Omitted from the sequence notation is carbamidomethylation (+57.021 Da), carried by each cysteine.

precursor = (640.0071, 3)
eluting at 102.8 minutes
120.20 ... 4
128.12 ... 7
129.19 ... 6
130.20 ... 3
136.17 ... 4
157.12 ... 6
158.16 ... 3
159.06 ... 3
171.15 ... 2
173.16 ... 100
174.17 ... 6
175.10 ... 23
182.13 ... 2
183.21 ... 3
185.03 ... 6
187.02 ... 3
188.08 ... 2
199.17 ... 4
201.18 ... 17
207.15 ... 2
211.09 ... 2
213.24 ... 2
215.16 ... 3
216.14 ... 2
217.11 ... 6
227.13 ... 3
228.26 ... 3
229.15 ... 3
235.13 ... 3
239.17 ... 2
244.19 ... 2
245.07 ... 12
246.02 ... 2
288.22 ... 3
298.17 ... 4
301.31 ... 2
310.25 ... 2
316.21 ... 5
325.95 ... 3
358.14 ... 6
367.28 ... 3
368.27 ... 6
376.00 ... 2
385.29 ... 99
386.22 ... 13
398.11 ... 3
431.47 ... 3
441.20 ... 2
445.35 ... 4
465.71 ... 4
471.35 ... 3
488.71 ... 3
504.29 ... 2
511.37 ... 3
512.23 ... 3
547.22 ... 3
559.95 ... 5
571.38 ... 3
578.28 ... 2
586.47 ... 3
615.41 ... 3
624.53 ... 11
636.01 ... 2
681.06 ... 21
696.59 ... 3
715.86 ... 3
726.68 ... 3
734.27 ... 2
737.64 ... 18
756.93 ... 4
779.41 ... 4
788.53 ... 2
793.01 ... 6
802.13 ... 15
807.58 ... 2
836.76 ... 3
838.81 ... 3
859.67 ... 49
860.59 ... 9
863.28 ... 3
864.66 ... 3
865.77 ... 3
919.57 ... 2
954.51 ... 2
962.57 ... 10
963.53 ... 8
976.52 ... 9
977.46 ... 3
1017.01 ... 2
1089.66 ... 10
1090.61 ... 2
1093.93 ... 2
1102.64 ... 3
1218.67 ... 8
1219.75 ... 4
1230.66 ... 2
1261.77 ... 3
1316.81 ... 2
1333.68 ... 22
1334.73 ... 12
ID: SIDELLERPFFADPLR
Confidence: high, 99%
Modified residues: none
Monoisotopic mass: 1916.9996 Da
Explained intensity: 57%
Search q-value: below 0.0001
Residues whose order the peaks leave open: S1-I2, P9-F11, A12-D13, P14-L15
Marked peaks:
173.16,a2
385.29,y3
859.67,y14++
175.10,y1
681.06,y11++
737.64,y12++
201.18,b2
802.13,y13++
386.22,y3 M+1
624.53,y10++
962.57,y8
963.53,y8 M+1
559.95,y9++
316.21,b3
120.20,immonium F
298.17,b3-H2O
445.35,b4
571.38,y5

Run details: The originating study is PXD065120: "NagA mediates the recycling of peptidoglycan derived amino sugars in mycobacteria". The sample analysed here came from Mycolicibacterium smegmatis. Conditions of this sample: material: whole cells; medium: Middlebrook 7H9; time: mid-exponential phase (OD600 0.8); genotype: wild type. The sample was digested using trypsin. Spectra from Orbitrap Fusion. Low-resolution MS/MS; allow 0.5 m/z on fragment masses.